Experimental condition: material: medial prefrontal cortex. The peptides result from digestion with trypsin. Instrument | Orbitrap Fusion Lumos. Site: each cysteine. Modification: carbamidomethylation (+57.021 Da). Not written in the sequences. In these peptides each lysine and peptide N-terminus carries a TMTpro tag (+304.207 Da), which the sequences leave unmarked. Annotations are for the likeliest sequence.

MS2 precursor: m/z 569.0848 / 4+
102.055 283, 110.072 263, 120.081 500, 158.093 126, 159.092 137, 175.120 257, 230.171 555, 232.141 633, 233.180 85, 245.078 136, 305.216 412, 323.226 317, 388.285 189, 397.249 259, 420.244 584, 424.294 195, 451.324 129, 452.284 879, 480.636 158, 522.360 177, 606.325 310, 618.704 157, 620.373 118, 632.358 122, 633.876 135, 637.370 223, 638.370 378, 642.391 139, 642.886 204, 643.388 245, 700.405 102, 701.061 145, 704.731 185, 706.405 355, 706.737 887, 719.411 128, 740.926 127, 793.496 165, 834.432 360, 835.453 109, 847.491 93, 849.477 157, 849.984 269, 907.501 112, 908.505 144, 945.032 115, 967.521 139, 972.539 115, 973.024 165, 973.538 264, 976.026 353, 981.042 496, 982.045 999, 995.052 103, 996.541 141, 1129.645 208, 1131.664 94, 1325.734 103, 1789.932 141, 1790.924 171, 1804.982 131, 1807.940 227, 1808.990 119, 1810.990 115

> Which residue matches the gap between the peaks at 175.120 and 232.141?
Gap of 57.021 observed, consistent with residue mass 57.021 for glycine (G).

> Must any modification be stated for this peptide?
The answer is no.

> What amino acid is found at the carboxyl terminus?
Arginine [R].

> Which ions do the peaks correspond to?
[(175.120, "y1"), (232.141, "y2"), (793.496, "y4"), (397.249, "y4++"), (908.505, "y5"), (480.636, "y7+++"), (618.704, "y10+++"), (420.244, "b1"), (606.325, "b2"), (719.411, "b3"), (834.432, "b4"), (633.876, "b5++"), (740.926, "b7++"), (700.405, "b10+++"), (158.093, "y1-NH3"), (102.055, "immonium E"), (159.092, "immonium W"), (305.216, "intact tag")]

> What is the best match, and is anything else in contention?
DWLDKVDKEGR
Match probability: 0.99

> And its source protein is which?
Spectrin beta chain (Sptbn2, Q68FG2), residues 1331 to 1341.

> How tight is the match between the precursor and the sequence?
Calculated m/z: 569.0822; error: +4.6 ppm.

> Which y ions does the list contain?
y1, y2, y4, y5, y7 and y10.